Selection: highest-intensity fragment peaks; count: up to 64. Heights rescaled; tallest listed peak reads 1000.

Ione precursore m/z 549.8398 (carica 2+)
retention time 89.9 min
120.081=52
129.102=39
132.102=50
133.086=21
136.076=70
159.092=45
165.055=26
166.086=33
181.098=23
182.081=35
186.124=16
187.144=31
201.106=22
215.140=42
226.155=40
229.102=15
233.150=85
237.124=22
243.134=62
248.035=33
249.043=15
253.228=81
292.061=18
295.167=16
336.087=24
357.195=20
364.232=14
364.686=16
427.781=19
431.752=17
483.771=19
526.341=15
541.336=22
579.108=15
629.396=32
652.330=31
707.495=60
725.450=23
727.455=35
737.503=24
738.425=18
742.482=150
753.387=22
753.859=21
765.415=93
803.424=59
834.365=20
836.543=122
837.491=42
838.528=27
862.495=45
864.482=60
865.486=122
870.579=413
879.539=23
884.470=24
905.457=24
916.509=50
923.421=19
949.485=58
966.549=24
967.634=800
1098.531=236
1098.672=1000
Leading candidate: MPKLRVLEL [confident]
Mods: none | Monoisotopic mass: 1097.6631 Da | Matched intensity: 56% | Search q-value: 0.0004 | Order not shown by the fragments: R5-V6
Annotation: 1098.67 (precursor), 967.63 (y(8)), 870.58 (y(7)), 742.48 (y(6)), 243.13 (y(2)-18), 707.50 (int PKLRVL), 132.10 (y(1)), 629.40 (y(5)), 838.53 (b(7)), 725.45 (b(6)), 201.11 (a(2)), 357.20 (b(3)), 229.10 (b(2))

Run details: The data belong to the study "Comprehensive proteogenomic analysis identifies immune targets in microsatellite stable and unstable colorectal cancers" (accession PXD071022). The sample material stems from Homo sapiens. Recorded for this sample: material: primary tumor tissue (colon); clinical group: colorectal adenocarcinoma; extract: HLA class I peptides (W6/32 immunoprecipitation). Digestion protocol: none (no protease). Spectrometer: Orbitrap Ascend.